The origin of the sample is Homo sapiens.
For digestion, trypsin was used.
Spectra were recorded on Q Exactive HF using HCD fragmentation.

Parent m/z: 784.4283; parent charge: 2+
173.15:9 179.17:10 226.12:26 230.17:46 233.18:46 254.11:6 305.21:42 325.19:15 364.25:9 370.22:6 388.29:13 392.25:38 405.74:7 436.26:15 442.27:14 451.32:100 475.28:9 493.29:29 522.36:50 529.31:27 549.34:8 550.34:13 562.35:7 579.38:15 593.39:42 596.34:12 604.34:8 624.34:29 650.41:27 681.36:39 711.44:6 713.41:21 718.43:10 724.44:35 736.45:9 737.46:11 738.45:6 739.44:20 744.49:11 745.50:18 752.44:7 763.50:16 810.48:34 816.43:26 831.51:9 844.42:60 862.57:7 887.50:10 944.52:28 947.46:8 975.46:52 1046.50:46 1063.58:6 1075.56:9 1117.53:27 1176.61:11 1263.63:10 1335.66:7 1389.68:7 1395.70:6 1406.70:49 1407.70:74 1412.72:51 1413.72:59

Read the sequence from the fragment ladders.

A precursor at m/z 784.4283 with charge 2+ means a neutral mass of 1566.842 Da.

y ladder from the C-terminus, baseline water + proton = 19.018:
y1 451.32: +432.30 = K(+304.21)
y2 522.36: +71.04 = A
y3 593.39: +71.03 = A
y4 724.44: +131.05 = M
y5 887.50: +163.06 = Y
y6 944.52: +57.02 = G
y7 1075.56: +131.04 = M
y8 1176.61: +101.05 = T
Between the last y ion and the whole peptide (MH+): 391.24 = S with the terminal +304.21

The b ions, taken from the N-terminus, build up from a proton (1.007):
b1 392.25: +391.24 = S with the terminal +304.21
b2 493.29: +101.04 = T
b3 624.34: +131.05 = M
b4 681.36: +57.02 = G
b5 844.42: +163.06 = Y
b6 975.46: +131.04 = M
b7 1046.50: +71.04 = A
b8 1117.53: +71.03 = A
Last b ion to MH+ minus water: 432.31 = K(+304.21)

[+304.2071]-STMGYMAAK[+304.2071] is the matched peptide, and its calculated mass is 1566.840 Da.

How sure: 0.99
Assigned peaks: y1 451.32; b5 844.42; b6 975.46; y2 522.36; b7 1046.50; y3 593.39; tag ion 305.21; b4 681.36; b1 392.25; y4 724.44; b3 624.34; b2 493.29; y6 944.52; b8 1117.53; a5 816.43; a3 596.34; y8 1176.61; y5 887.50; b2-H2O 475.28; y7 1075.56; a1 364.25; a6 947.46